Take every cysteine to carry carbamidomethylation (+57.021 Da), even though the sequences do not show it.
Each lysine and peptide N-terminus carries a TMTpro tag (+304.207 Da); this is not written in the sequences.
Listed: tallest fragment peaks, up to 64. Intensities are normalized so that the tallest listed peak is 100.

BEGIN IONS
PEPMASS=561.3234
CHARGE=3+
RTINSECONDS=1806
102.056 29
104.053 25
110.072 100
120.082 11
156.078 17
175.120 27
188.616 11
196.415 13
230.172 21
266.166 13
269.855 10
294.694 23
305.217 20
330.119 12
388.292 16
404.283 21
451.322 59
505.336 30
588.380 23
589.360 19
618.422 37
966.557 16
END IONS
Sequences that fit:
#1 VTLMSEEHK [98%]
Molecular formula: C61[13C]14H126N14[15N]4O22S; Theoretical neutral mass: 1680.9366 Da; Precursor error: +7.0 ppm; Explained intensity: 66%; Bonds covered: 5 of 8; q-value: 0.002; Neutral mass: 1680.948 Da; Order not shown by the fragments: M4-E7
Marked peaks: y1 at 451.322 | y2 at 588.380 | y2^2 at 294.694 | b1 at 404.283 | b2 at 505.336 | b3 at 618.422 | immonium E at 102.056 | immonium M at 104.053 | immonium H at 110.072 | whole tag at 305.217

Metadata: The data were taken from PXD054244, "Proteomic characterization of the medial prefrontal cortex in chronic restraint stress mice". The sample originates from Mus musculus. Experimental condition: material: medial prefrontal cortex. The proteins were cleaved with trypsin. The instrument was Orbitrap Fusion Lumos.